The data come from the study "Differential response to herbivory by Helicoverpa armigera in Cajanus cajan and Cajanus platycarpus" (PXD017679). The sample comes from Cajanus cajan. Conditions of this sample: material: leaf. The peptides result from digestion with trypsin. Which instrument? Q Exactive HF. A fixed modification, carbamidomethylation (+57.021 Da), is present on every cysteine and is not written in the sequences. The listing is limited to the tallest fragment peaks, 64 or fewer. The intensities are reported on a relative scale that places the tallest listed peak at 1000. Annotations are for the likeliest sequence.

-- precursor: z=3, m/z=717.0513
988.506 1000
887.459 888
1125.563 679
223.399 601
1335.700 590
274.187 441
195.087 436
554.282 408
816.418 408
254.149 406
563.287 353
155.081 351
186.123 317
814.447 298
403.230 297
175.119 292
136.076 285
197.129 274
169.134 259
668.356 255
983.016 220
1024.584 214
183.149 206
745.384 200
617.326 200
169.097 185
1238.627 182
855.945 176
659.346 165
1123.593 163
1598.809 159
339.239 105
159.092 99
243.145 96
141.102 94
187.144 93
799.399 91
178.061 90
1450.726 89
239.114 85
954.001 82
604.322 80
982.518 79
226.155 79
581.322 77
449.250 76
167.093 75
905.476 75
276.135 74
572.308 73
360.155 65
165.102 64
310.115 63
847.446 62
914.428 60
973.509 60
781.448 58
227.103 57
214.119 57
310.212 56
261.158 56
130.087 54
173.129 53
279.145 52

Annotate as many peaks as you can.
GP internal at 155.08; b2-NH3 at 169.10; PV-CO internal at 169.13; y1 at 175.12; b2 at 186.12; PV internal at 197.13; HT internal at 239.11; b3 at 243.15; GPV internal at 254.15; IF internal at 261.16; y2 at 274.19; PVI internal at 310.21; FDP internal at 360.16; y3 at 403.23; PIHT internal at 449.25; y10-H2O 2+ at 554.28; y10 2+ at 563.29; PVIFD internal at 572.31; b11 2+ at 581.32; y5 at 617.33; y12-H2O 2+ at 659.35; y12 2+ at 668.36; y6 at 745.38; y14 2+ at 799.40; b8 at 814.45; y7 at 816.42; y15 2+ at 855.95; y8 at 887.46; y16 2+ at 905.48; y17 2+ at 954.00; y18-H2O 2+ at 973.51; y18 2+ at 982.52; y9 at 988.51; b10 at 1024.58; y10 at 1125.56; y12 at 1335.70; y13 at 1450.73

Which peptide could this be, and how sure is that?
GKGPVIFDPIHTAAQVDEVR - 0.99